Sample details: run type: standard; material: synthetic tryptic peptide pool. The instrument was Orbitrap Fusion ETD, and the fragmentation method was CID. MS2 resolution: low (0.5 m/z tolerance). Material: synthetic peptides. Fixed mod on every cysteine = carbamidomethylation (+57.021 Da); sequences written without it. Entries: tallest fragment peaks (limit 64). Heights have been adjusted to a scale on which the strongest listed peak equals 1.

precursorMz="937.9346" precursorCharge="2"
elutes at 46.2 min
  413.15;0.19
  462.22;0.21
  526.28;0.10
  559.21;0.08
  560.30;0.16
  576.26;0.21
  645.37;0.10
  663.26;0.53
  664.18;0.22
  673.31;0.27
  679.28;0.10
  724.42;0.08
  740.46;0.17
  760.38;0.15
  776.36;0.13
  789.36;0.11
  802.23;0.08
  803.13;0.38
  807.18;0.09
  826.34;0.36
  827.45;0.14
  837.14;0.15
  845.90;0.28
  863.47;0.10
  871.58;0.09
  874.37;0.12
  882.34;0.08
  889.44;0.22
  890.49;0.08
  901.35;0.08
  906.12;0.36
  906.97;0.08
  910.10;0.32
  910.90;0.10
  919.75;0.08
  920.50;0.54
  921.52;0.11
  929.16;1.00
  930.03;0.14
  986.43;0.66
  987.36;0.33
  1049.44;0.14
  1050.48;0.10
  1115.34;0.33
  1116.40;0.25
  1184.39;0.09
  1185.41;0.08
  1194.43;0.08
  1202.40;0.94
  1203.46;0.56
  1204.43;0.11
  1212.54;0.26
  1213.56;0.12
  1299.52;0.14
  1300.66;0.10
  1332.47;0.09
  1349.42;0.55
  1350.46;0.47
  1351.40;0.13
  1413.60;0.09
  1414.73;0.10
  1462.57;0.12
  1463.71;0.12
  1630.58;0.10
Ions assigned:
929.16  prec-H2O++
1202.40  y10
986.43  y8
1203.46  y10 M+1
1349.42  y11
663.26  y6
1350.46  y11 M+1
826.34  y7
987.36  y8 M+1
1115.34  y9
845.90  y14++
673.31  b6
1212.54  b10
1116.40  y9 M+1
664.18  y6 M+1
889.44  b8
576.26  y5
462.22  y4
413.15  b4
760.38  b7
1299.52  b11
827.45  y7 M+1
1049.44  b9
1462.57  y12
1463.71  y12 M+1
1213.56  b10 M+1
789.36  y13++
645.37  a6
1050.48  b9 M+1
1300.66  b11 M+1
526.28  b5
1414.73  b12 M+1
1184.39  y10-H2O
1413.60  b12
1332.47  y11-NH3
890.49  b8 M+1
1194.43  b10-H2O
559.21  y5-NH3
Proposed peptides:
  LALDLFSECYSNSEAR - 0.99
Mods: only the fixed ones; Molecular formula: C80H123N21O29S; Theoretical neutral mass: 1873.8516 Da; Error: +1.6 ppm; Bond coverage: 11 of 15